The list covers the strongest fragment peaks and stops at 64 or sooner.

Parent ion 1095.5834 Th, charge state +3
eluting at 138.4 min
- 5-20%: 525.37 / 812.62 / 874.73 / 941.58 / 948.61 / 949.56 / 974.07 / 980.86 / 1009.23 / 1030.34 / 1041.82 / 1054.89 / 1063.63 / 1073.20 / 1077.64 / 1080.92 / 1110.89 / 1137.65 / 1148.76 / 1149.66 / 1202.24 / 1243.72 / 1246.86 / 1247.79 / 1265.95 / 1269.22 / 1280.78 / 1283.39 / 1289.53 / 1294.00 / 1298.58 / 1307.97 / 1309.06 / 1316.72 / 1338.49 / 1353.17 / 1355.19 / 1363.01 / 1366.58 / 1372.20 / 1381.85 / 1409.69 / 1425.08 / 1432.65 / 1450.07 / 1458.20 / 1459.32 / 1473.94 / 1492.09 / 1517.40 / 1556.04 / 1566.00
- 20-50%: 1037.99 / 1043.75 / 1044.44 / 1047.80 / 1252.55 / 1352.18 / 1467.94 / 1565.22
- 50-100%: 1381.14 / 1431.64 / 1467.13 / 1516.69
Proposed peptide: (cam)-VPVATGSLTELTVVLEKQDVTVEQVNEAMK - favoured, 75%
Measured neutral mass: 3283.728 Da
Fragment matches: 948.61 [y8], 1047.80 [y9], 1148.76 [y10], 1247.79 [y11], 874.73 [y15++], 980.86 [y17++], 1030.34 [y18++], 1080.92 [y19++], 1252.55 [y22++], 1309.06 [y23++], 1352.18 [y24++], 1381.14 [y25++], 1431.64 [y26++], 1467.13 [y27++], 1516.69 [y28++], 1565.22 [y29++], 1043.75 [y29+++], 525.37 [b5], 1425.08 [b14], 1473.94 [y13-NH3], 1556.04 [y29-H2O++], 1307.97 [b13-H2O], 1110.89 [b21-H2O++], 1338.49 [b25-H2O++], 949.56 [y8 isotope], 1149.66 [y10 isotope]

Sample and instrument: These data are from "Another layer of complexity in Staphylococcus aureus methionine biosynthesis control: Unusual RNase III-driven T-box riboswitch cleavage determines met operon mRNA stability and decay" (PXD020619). The sample was obtained from Staphylococcus aureus subsp. aureus str. Newman. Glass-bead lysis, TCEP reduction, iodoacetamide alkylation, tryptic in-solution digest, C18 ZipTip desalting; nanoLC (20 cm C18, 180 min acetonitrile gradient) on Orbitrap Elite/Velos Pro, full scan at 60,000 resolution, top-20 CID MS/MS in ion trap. Conditions of this sample: strain: Newman; material: cells; medium: chemically defined medium without methionine; treatment: methionine addition after methionine deprivation; dose: 10 mM methionine; time: 240 min after methionine addition; method: Orbitrap Elite, label-free. Protein digestion was performed with trypsin. The fragmentation method was CID. Fragments were measured at unit resolution, so match them within 0.5 m/z.